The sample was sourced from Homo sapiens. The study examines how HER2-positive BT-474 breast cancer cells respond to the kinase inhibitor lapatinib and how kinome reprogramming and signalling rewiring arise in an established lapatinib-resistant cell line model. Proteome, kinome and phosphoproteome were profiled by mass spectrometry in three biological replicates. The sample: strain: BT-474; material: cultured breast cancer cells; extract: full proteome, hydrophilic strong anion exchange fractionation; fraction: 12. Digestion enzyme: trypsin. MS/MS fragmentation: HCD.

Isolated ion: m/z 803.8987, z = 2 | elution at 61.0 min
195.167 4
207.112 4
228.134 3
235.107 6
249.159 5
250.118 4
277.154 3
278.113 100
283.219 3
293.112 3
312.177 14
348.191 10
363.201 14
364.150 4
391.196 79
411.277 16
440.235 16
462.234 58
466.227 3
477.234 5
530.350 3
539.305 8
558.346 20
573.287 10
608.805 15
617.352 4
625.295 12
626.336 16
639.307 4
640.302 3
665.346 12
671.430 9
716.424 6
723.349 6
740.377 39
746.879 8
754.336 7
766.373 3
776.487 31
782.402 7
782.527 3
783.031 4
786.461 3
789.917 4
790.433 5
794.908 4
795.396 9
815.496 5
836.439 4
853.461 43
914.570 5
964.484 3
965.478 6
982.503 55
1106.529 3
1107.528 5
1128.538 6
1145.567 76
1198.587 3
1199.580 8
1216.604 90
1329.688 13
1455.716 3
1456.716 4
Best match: (+43.01)-AYIAYELNSVQHR
Reliability: 0.99
PTMs: carbamylation on the N-terminus
Elemental formula: C71H107N21O22
Matched intensity: 82%
Cleavages seen: 11 of 12
Protein's organism: Homo sapiens
Order not fixed by the main ion series: H12-R13
Matched peaks: 312.177 y(2) | 440.235 y(3) | 539.305 y(4) | 626.336 y(5) | 740.377 y(6) | 853.461 y(7) | 982.503 y(8) | 1145.567 y(9) | 573.287 y(9)++ | 1216.604 y(10) | 608.805 y(10)++ | 1329.688 y(11) | 665.346 y(11)++ | 746.879 y(12)++ | 278.113 b(2) | 391.196 b(3) | 462.234 b(4) | 625.295 b(5) | 754.336 b(6) | 723.349 y(6)-NH3 | 836.439 y(7)-NH3 | 964.484 y(8)-H2O | 965.478 y(8)-NH3 | 1128.538 y(9)-NH3 | 1198.587 y(10)-H2O | 1199.580 y(10)-NH3 | 250.118 a(2) | 363.201 a(3) | 207.112 int AY-CO | 228.134 int LN | 235.107 int AY | 249.159 int YI-CO | 277.154 int YI | 293.112 int YE | 348.191 int YIA | 364.150 int AYE | 477.234 int IAYE